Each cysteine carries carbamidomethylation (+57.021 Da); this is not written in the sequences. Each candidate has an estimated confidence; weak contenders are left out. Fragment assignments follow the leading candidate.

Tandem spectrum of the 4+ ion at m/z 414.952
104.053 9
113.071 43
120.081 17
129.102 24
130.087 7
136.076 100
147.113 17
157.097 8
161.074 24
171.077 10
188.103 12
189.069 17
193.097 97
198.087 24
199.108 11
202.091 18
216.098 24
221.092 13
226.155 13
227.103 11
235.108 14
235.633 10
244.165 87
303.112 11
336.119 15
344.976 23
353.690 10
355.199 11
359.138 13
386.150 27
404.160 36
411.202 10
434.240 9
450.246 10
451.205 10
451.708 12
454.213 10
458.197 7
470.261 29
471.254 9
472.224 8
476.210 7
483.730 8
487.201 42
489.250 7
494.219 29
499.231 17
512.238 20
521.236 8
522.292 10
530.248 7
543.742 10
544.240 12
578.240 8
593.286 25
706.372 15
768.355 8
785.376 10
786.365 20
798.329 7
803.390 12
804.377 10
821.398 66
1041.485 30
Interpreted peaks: immonium M at 104.053; y_1-H2O at 129.102; y_1-NH3 at 130.087; immonium Y at 136.076; y_1 at 147.113; VG internal at 157.097; a_2 at 161.074; NT-CO internal at 188.103; b_2 at 189.069; GY-CO internal at 193.097; NT-H2O internal at 198.087; NT internal at 216.098; GY internal at 221.092; y_2-H2O at 226.155; y_2 at 244.165; b_3 at 303.112; GYD internal at 336.119; y_6++ at 353.690; b_4-H2O at 386.150; b_4 at 404.160; y_7++ at 411.202; y_4-H2O at 476.210; y_8-H2O++ at 483.730; y_4 at 494.219; b_5-H2O at 499.231; y_9-H2O++ at 512.238; y_5 at 593.286; y_6 at 706.372; y_7-H2O at 803.390; y_7-NH3 at 804.377; y_7 at 821.398; y_9 at 1041.485
Sequences that fit:
  GMNTLVGYDLVPEPK plus an aluminium ion in place of three protons (+23.958 Da), site not determined - 90%

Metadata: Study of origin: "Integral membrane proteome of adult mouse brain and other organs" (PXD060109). Sample origin: Mus musculus. Conditions of this sample: genotype: wild type; material: heart; extract: integral membrane fraction (carbonate-extracted); time: adult. The peptides come from proteins digested with trypsin.